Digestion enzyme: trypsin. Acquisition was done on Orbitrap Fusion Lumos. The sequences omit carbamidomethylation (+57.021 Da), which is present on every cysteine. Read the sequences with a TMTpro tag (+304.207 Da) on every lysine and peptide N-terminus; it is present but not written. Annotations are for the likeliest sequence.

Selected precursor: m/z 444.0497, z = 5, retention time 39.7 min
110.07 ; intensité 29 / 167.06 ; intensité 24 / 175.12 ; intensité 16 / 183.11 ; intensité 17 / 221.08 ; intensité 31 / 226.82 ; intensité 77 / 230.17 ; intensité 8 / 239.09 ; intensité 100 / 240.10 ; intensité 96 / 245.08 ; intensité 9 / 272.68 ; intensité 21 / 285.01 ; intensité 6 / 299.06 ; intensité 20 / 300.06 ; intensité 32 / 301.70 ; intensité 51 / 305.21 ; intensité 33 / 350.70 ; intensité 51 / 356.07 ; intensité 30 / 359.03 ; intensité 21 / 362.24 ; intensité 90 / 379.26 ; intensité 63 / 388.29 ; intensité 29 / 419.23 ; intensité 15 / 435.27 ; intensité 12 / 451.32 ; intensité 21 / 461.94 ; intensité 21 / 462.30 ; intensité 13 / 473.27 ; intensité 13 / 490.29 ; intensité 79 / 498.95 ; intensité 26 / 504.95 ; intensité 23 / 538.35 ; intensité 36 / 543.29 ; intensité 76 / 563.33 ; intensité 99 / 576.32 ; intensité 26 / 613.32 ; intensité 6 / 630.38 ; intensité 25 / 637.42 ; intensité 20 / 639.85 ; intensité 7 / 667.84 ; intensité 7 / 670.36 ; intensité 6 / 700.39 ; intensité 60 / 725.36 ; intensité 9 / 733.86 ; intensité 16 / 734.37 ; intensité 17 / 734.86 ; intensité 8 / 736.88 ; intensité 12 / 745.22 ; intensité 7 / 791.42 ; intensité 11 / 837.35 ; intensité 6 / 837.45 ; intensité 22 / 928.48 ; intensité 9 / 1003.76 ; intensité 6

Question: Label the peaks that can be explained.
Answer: y1 175.12 | y3 435.27 | y5 563.33 | y6 700.39 | y6 2+ 350.70 | y7 837.45 | y7 2+ 419.23 | y9 3+ 461.94 | y10 3+ 504.95 | y11 3+ 543.29 | y12 3+ 576.32 | b1 362.24 | b2 490.29 | b2-NH3 473.27 | a2 462.30 | internal DE 245.08 | internal DENK 791.42 | imm(H) 110.07 | whole tag 305.21

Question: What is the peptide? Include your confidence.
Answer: GQVDENKHHGALFR - 99%

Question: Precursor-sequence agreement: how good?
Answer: Theoretical m/z 444.0494; mass error +0.6 ppm.